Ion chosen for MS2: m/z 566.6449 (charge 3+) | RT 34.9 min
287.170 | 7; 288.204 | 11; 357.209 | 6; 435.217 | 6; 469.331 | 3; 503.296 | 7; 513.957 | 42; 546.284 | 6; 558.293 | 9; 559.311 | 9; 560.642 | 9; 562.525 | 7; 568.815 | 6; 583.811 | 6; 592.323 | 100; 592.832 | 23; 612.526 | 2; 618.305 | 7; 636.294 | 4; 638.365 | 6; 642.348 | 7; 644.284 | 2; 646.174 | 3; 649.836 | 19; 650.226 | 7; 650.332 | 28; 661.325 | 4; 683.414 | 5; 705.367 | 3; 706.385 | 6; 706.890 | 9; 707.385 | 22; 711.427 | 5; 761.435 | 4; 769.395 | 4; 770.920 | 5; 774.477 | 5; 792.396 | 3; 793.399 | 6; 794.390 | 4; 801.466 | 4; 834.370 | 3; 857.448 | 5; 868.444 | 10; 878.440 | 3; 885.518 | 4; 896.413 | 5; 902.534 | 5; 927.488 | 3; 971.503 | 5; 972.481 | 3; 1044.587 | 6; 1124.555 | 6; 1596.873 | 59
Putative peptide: TGKLDPVIGRDEEIR
Estimated confidence: 0.99
Other candidates: none
PTMs: none | Chemical formula: C72H124N22O25 | Calculated mass: 1696.9108 Da | Error: +1.2 ppm | Intensity explained: 58% | Cleavages seen: 8 of 14 | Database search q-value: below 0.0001 | Protein match: Chaperone protein ClpB (clpB, A0A1J7CHJ3) | Neutral mass: 1696.913 Da
Fragment ions:
| m/z | ion |
|---|---|
| 288.204 | y2+ |
| 546.284 | y4+ |
| 661.325 | y5+ |
| 592.323 | y10++ |
| 649.836 | y11++ |
| 706.385 | y12++ |
| 513.957 | y13+++ |
| 1596.873 | y14+ |
| 287.170 | b3+ |
| 644.284 | y5-NH3+ |
| 583.811 | y10-NH3++ |
| 761.435 | y13-H2O++ |
| 560.642 | parent-H2O+++ |
| 638.365 | internal PVIGRD |
| 650.332 | y11++ isotope |
| 706.890 | y12++ isotope |

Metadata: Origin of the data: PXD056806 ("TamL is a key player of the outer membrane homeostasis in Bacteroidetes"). Source organism: Flavobacterium johnsoniae. Recorded for this sample: medium: CYE medium. Protein digestion was performed with trypsin. MS/MS acquired on timsTOF Pro.